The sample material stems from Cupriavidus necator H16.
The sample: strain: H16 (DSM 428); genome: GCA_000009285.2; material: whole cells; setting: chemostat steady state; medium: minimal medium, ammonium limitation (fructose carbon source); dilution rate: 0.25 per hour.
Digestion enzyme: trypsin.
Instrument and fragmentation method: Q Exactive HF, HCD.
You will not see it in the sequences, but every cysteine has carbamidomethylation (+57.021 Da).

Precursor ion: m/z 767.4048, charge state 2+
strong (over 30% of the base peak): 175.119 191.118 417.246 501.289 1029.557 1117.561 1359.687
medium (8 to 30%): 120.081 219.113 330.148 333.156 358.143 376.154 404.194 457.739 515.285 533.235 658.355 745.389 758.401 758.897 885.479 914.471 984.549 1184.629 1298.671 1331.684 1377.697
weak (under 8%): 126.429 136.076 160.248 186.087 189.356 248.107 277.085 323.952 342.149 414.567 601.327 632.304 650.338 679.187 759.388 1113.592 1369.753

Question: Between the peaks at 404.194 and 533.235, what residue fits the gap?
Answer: Gap: 129.041 | Match: glutamate (E) | Residue mass: 129.043

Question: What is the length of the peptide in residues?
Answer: It has 13 residues.

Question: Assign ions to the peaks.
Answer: [(175.12, "y(1)"), (417.25, "y(3)"), (501.29, "y(8)++"), (601.33, "y(10)++"), (658.36, "y(11)++"), (219.11, "b(2)"), (333.16, "b(3)"), (404.19, "b(4)"), (533.24, "b(5)"), (632.30, "b(6)"), (1117.56, "b(10)"), (1359.69, "b(12)"), (885.48, "y(7)-NH3"), (984.55, "y(8)-NH3"), (1113.59, "y(9)-NH3"), (1184.63, "y(10)-NH3"), (1298.67, "y(11)-NH3"), (191.12, "a(2)"), (758.40, "p-H2O++"), (758.90, "p-NH3++"), (186.09, "internal-NA"), (120.08, "F immonium")]

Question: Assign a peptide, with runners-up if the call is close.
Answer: AFNAEVTLRDIER
Conf.: confident, 99%

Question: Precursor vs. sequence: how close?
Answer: By calculation the m/z is 767.4046, which means an error of +0.2 ppm.

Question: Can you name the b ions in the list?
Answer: b2, b3, b4, b5, b6, b10 and b12.

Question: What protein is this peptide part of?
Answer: Large ribosomal subunit protein uL15 (rplO, Q0K638), residues 72 to 84.